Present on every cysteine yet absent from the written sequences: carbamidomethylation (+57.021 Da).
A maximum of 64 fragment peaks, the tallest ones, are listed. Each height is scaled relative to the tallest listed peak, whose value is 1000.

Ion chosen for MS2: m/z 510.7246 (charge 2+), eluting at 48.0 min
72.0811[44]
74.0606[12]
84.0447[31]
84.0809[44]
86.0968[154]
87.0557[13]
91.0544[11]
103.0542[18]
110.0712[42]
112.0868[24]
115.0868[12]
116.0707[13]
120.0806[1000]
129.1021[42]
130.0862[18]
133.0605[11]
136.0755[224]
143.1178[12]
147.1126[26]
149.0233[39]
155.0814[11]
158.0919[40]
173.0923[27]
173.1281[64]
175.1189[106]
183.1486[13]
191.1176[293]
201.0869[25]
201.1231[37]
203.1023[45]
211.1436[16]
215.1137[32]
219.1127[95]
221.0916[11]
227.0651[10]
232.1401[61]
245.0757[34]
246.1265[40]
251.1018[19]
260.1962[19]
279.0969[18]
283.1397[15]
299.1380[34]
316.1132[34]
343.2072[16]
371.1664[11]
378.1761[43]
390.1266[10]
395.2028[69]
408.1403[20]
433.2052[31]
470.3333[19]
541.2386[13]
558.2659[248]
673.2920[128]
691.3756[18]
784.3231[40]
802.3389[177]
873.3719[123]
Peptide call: FAEDYYGR, 0.99
Modified residues: none
Calculated monoisotopic mass: 1019.4349 Da
Mass error: -0.2 ppm
Share of listed intensity explained: 77%
Protein match: Venom protein (G4VTQ2)
Location: 73-80
Observed mass: 1019.435 Da
Peak assignments: 120.0806 is imm. F, 191.1176 is a2, 558.2659 is y4, 136.0755 is imm. Y, 802.3389 is y6, 673.2920 is y5, 873.3719 is y7, 175.1189 is y1, 219.1127 is b2, 395.2028 is y3, 232.1401 is y2, 378.1761 is y3-NH3, 784.3231 is y6-H2O, 158.0919 is y1-NH3, 245.0757 is internal ED, 316.1132 is internal AED, 215.1137 is y2-NH3, 84.0447 is imm. E-H2O, 173.0923 is internal AE-CO, 201.0869 is internal AE, 112.0868 is imm. R-NH3, 408.1403 is internal EDY, 251.1018 is internal DY-CO, 279.0969 is internal DY, 541.2386 is y4-NH3, 221.0916 is internal YG, 390.1266 is internal EDY-H2O, 227.0651 is internal ED-H2O

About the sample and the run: Source species: Schistosoma mansoni. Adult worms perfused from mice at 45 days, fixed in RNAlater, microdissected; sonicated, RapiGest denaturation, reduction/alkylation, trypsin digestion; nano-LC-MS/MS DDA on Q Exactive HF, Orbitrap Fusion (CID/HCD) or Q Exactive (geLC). Experimental condition: material: male posterior third (back end); time: adult, 45 days after mouse infection; sex: male. Cleaved with trypsin.